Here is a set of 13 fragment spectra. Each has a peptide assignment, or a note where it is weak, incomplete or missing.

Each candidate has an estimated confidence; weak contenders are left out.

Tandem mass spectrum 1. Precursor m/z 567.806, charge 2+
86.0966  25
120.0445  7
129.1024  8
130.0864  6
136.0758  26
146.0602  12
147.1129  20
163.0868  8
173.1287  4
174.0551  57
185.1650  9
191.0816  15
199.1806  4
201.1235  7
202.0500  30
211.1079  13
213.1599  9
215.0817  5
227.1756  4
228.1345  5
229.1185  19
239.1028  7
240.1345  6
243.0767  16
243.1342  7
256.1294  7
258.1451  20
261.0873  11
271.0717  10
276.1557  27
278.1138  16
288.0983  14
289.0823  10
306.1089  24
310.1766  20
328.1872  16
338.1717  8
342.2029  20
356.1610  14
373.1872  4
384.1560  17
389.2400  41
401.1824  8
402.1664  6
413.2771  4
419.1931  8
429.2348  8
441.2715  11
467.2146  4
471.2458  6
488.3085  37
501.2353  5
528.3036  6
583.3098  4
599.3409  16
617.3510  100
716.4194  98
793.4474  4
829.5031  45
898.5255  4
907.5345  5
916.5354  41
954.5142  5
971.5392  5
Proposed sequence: ELKM[Oxidation]DLLEK
ID confidence: confident, 99%
Fragment annotation: 617.3510 y5, 389.2400 y3, 276.1557 y2, 86.0966 immonium L/I, 342.2029 internal-DLL, 258.1451 y2-18, 147.1129 y1, 599.3409 y5-18, 129.1024 y1-18, 243.1342 b2, 471.2458 internal-DLLE, 130.0864 y1-17, 501.2353 b4-17

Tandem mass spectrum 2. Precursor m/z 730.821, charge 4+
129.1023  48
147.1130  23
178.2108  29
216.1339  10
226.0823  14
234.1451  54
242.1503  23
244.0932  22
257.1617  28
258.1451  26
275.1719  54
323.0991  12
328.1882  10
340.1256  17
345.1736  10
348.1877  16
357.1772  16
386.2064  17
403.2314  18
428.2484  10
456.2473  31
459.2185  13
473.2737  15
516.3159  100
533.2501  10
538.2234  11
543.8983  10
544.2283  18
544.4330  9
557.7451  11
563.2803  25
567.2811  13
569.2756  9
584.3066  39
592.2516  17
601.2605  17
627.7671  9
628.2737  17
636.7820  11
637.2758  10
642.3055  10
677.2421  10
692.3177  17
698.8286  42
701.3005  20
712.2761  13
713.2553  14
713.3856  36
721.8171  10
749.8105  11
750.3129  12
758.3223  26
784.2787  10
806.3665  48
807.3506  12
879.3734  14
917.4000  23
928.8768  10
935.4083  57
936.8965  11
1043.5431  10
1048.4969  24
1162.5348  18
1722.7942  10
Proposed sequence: KTN[Deamidated]SHTNSENSAENNQNLENESQNSK selected as M+1
ID confidence: likely, 75%
Not ruled out: KTNSHTN[Deamidated]SENSAENNQNLENESQNSK selected as M+1 (unlikely, 15%)
Fragment annotation under the best match: 935.4083 y8, 234.1451 y2, 806.3665 y7, 129.1023 y1-18, 758.3223 b14^2, 563.2803 y5, 1048.4969 y9, 917.4000 y8-18, 147.1130 y1, 701.3005 b13^2, 544.2283 b15^3 isotope, 1162.5348 y10, 340.1256 internal-N[Deamidated]SH, 692.3177 y6, 592.2516 b11-18^2, 628.2737 b12-17^2, 601.2605 b11^2, 348.1877 y3, 357.1772 internal-NLE, 879.3734 b16^2, 459.2185 y4-17, 750.3129 b14-17^2 isotope, 636.7820 b12^2, 557.7451 b10^2, 749.8105 b14-17^2, 543.8983 b15^3, 345.1736 b3, 216.1339 y2-18, 637.2758 b12^2 isotope, 627.7671 b12-18^2, 569.2756 b5

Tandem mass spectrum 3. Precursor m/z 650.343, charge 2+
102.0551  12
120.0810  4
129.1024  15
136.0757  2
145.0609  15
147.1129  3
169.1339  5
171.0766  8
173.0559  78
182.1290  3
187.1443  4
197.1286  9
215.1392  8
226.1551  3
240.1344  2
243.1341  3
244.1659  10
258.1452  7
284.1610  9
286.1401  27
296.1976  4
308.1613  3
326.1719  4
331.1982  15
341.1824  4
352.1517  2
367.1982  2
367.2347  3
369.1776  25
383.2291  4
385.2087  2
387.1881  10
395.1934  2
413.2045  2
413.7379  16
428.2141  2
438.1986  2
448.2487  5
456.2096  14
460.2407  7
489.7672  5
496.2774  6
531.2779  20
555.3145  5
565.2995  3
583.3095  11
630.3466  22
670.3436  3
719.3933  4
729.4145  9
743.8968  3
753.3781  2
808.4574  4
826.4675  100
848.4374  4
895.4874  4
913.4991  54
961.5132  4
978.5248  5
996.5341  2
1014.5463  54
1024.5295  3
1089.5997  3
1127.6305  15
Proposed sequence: [Acetyl]-ELTSPVVAESPK selected as M+1
ID confidence: probable, 90%
Fragment annotation: 826.4675 y8, 913.4991 y9, 1014.5463 y10, 286.1401 internal-TSP, 630.3466 y6, 531.2779 y5, 413.7379 y8^2, 1127.6305 y11, 129.1024 y1-18, 331.1982 y3, 102.0551 immonium E, 583.3095 internal-PVVAES, 387.1881 internal-VAES, 244.1659 y2, 729.4145 y7, 197.1286 internal-PV, 284.1610 internal-SPV, 215.1392 internal-LT, 460.2407 y4, 496.2774 internal-PVVAE, 169.1339 internal-PV-28, 448.2487 y9-18^2, 555.3145 y11-18^2, 296.1976 internal-PVV, 808.4574 y8-18, 895.4874 y9-18, 383.2291 internal-SPVV, 187.1443 internal-LT-28, 147.1129 y1, 226.1551 y2-18, 367.2347 internal-PVVA, 385.2087 internal-TSPV, 996.5341 y10-18

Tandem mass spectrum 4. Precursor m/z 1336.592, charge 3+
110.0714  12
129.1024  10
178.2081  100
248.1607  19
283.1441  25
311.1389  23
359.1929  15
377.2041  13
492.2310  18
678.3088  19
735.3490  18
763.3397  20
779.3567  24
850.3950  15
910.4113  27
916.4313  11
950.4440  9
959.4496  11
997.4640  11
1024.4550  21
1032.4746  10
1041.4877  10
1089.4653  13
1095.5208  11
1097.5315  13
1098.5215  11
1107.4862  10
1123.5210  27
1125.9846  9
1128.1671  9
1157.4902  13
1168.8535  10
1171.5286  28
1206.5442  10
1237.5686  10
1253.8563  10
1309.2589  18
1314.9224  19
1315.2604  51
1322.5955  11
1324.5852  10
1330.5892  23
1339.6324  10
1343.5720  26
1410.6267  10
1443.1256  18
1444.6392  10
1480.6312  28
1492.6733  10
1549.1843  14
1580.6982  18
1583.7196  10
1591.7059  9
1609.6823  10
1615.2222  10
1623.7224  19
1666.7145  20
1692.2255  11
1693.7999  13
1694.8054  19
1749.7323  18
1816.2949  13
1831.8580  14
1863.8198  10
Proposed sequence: YFLSDHFNVNTQNIHSYIM[Oxidation]GEHGDSSFATWDETK selected as M+1
ID confidence: probable, 90%
Not ruled out: YFLSDHFNVNTQN[Deamidated]IHSYIM[Oxidation]GEHGDSSFATWDETK (unlikely, 5%)
Fragment annotation under the best match: 1315.2604 precursor-64^3 isotope, 1171.5286 y10, 1480.6312 y13, 1123.5210 b9, 910.4113 b7, 1343.5720 y12, 283.1441 a2, 779.3567 y6, 311.1389 b2, 1330.5892 precursor-17^3, 1024.4550 b8, 763.3397 b6, 1666.7145 y15, 678.3088 y5, 1694.8054 b14 isotope, 248.1607 y2, 1314.9224 precursor-64^3, 735.3490 a6, 492.2310 y4, 1749.7323 y16-64, 359.1929 y3-18, 850.3950 y7, 1549.1843 y27^2, 1097.5315 b18^2, 1157.4902 y20^2, 377.2041 y3, 1693.7999 b14, 110.0714 immonium H, 959.4496 b16^2, 997.4640 y8, 1095.5208 a9, 1032.4746 b17-17^2, 129.1024 y1-18, 1237.5686 b10, 1609.6823 y14, 950.4440 b16-18^2

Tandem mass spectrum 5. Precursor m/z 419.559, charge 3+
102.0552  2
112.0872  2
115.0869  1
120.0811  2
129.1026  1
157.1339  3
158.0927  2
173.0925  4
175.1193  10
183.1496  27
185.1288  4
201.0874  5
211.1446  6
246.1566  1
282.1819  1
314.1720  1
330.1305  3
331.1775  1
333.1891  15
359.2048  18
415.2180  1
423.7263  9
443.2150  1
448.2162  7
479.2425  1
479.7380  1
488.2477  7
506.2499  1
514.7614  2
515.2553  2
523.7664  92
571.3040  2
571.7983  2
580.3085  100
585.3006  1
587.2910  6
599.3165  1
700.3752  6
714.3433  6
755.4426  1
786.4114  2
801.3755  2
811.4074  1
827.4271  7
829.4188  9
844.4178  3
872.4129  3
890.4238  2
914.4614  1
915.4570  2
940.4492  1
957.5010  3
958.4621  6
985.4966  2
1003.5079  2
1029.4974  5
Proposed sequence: no peptide assigned

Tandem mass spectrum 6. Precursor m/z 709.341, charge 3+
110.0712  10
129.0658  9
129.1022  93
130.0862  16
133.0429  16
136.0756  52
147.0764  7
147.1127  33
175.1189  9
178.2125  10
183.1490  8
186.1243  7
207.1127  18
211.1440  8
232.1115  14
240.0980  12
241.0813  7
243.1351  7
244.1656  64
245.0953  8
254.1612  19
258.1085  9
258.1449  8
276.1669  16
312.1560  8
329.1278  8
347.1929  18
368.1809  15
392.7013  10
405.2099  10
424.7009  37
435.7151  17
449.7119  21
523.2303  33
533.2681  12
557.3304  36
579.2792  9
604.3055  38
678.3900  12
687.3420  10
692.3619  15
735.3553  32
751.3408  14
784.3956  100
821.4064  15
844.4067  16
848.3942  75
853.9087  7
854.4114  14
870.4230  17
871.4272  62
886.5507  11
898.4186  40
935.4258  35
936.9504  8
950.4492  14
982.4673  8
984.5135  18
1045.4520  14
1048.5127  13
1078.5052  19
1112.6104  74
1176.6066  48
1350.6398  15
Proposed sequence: not identified

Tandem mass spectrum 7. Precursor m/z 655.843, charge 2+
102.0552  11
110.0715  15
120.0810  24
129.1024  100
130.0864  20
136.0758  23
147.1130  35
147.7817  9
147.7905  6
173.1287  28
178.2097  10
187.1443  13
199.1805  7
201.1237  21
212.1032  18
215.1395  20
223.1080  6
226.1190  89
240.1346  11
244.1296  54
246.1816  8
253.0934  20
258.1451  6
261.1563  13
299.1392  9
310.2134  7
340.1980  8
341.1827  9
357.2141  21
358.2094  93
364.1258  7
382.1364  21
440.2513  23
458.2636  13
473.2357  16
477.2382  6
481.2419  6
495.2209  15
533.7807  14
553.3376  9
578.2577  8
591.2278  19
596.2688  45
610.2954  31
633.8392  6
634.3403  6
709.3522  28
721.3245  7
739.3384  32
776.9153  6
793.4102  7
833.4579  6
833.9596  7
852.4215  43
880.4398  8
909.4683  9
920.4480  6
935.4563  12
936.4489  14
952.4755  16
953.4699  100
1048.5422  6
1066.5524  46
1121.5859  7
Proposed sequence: [Acetyl]-SILTLEHDPNK selected as M+2
ID confidence: probable, 90%
Fragment annotation: 129.1024 y1-18, 953.4699 y8, 358.2094 y3, 244.1296 y2-17, 1066.5524 y9, 852.4215 y7, 147.1130 y1, 739.3384 y6, 610.2954 y5, 382.1364 internal-EHD, 130.0864 y1-17, 215.1395 a2, 253.0934 internal-HD, 212.1032 internal-PN, 473.2357 y4, 110.0715 immonium H, 495.2209 internal-LEHD, 533.7807 y9^2, 936.4489 y8-17, 261.1563 y2, 935.4563 y8-18, 102.0552 a1, 341.1827 y3-17, 340.1980 y3-18, 721.3245 y6-18, 364.1258 internal-EHD-18, 481.2419 internal-TLEH, 477.2382 y8^2

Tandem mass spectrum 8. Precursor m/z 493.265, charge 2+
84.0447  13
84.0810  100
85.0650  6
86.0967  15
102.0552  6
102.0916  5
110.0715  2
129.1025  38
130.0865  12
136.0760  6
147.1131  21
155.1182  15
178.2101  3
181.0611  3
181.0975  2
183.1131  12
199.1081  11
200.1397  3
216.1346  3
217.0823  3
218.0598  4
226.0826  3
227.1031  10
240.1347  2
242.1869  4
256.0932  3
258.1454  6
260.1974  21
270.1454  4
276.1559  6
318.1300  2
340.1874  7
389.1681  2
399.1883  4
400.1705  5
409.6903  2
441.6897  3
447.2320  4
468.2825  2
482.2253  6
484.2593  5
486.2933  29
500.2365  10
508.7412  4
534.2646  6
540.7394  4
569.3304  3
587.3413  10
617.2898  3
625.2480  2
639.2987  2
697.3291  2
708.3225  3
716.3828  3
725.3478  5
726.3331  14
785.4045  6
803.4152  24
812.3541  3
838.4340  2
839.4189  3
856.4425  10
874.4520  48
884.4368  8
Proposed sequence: unknown

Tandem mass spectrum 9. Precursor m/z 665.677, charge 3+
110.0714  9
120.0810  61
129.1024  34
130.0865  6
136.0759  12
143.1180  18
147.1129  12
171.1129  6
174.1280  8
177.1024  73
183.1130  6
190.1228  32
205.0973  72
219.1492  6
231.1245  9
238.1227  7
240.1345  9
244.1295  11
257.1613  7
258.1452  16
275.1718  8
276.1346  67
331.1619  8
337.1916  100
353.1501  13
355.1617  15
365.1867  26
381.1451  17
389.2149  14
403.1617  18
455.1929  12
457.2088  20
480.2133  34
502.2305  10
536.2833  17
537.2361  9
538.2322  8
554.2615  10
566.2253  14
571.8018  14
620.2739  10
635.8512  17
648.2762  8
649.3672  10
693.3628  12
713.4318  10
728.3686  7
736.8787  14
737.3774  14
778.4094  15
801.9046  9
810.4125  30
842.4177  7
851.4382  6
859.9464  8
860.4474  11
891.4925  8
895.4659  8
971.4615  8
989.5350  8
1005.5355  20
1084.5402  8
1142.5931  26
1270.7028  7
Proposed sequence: no confident match

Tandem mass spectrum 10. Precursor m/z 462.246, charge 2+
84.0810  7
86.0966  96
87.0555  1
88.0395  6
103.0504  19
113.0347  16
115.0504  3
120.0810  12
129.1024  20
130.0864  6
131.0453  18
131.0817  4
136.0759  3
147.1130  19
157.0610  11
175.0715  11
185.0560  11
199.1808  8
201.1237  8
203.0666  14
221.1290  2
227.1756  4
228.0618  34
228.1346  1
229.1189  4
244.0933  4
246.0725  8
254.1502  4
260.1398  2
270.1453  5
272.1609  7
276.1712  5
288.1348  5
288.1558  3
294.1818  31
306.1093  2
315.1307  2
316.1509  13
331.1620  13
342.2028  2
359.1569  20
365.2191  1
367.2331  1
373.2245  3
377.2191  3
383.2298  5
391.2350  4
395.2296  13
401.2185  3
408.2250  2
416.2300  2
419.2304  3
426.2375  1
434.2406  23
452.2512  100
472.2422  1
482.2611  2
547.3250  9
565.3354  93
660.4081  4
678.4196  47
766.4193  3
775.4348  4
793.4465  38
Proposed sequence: [Acetyl]-SDLIGTFK selected as M+1
ID confidence: probable, 90%
Fragment annotation: 452.2512 y4, 86.0966 immonium L/I, 565.3354 y5, 678.4196 y6, 793.4465 y7, 294.1818 y2, 434.2406 y4-18, 129.1024 y1-18, 147.1130 y1, 395.2296 y3, 120.0810 immonium F, 547.3250 y5-18, 201.1237 internal-DL-28, 199.1808 internal-LI-28, 84.0810 immonium K-17, 272.1609 internal-IGT, 130.0864 y1-17, 88.0395 immonium D, 276.1712 y2-18, 227.1756 internal-LI, 254.1502 internal-IGT-18, 775.4348 y7-18, 229.1189 internal-DL, 660.4081 y6-18, 377.2191 y3-18, 419.2304 internal-IGTF, 342.2028 internal-DLI

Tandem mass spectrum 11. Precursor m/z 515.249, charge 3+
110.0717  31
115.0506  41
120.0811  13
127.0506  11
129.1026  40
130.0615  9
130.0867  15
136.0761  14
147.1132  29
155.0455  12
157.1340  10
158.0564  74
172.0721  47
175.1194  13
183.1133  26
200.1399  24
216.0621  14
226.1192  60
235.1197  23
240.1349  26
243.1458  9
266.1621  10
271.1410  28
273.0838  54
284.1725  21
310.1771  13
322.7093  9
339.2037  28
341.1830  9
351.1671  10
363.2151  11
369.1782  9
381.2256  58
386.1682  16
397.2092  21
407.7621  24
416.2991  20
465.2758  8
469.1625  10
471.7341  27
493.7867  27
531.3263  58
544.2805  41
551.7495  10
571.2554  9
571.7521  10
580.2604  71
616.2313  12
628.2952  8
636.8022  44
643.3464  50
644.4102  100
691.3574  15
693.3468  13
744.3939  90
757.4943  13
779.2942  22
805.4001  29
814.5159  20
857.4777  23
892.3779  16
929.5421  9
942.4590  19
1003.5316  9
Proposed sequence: [Acetyl]-NLLGC[Carbamidomethyl]HNFYPHK selected as M+2
ID confidence: likely, 80%
Not ruled out: [Acetyl]-N[Deamidated]LLGC[Carbamidomethyl]HNFYPHK selected as M+1 (unlikely, 15%)
Fragment annotation under the best match: 580.2604 y9^2, 381.2256 y3, 636.8022 y10^2, 129.1026 y1-18, 110.0717 immonium H, 805.4001 y6, 147.1132 y1, 471.7341 y7^2, 284.1725 y2, 942.4590 y7, 691.3574 y5, 130.0867 y1-17, 136.0761 immonium Y, 120.0811 immonium F, 693.3468 y11^2, 363.2151 y3-18, 266.1621 y2-18, 469.1625 internal-GC[Carbamidomethyl]HN, 571.7521 y9-17^2, 551.7495 y8^2, 369.1782 b6^2, 628.2952 y10-17^2

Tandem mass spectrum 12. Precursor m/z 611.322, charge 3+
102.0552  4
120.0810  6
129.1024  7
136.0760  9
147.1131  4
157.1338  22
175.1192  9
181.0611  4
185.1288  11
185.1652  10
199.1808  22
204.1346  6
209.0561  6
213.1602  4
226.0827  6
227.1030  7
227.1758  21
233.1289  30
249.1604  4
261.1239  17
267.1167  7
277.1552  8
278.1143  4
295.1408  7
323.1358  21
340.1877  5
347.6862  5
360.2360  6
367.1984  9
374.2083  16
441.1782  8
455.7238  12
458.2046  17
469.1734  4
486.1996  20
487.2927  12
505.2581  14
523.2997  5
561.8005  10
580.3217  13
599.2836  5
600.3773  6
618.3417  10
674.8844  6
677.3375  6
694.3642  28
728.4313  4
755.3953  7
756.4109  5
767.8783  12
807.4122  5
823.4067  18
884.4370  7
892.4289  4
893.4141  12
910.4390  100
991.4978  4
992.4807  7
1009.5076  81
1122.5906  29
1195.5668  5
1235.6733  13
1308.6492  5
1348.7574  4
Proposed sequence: no peptide assigned

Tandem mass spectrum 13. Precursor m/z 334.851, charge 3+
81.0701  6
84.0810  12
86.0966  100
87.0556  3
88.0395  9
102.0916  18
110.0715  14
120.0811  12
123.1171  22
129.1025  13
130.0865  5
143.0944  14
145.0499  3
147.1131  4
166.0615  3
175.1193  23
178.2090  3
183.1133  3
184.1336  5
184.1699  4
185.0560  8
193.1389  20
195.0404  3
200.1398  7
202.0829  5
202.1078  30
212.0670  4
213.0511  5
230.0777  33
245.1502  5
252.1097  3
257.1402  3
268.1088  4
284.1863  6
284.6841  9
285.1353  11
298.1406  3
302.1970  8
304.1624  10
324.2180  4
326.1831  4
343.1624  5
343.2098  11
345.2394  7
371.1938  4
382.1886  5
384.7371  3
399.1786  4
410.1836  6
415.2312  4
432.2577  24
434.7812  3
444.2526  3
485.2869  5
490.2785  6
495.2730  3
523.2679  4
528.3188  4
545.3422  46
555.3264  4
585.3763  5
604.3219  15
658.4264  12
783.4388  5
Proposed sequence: NN[Deamidated]INLERK selected as M+1
ID confidence: likely, 70%
Not ruled out: N[Deamidated]NINLERK selected as M+1 (unlikely, 30%)
Fragment annotation under the best match: 86.0966 immonium L/I, 545.3422 y4, 230.0777 b2, 432.2577 y3, 129.1025 y1-18, 84.0810 immonium K-17, 213.0511 b2-17, 343.1624 b3, 130.0865 y1-17, 202.0829 a2, 528.3188 y4-17, 147.1131 y1, 212.0670 b2-18, 415.2312 y3-17, 87.0556 a1, 444.2526 y7^2

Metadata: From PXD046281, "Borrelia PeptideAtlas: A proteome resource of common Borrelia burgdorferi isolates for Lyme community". Organism: Borreliella burgdorferi. Proteome resource for common Borrelia burgdorferi isolates, built from total proteome, secretome and membrane proteome datasets of laboratory and infective isolates grown under different conditions. These runs cover B31 in stationary phase, surface-biotinylated membrane proteome of B31-5A4, and a high pH fractionated total proteome of B31-5A4.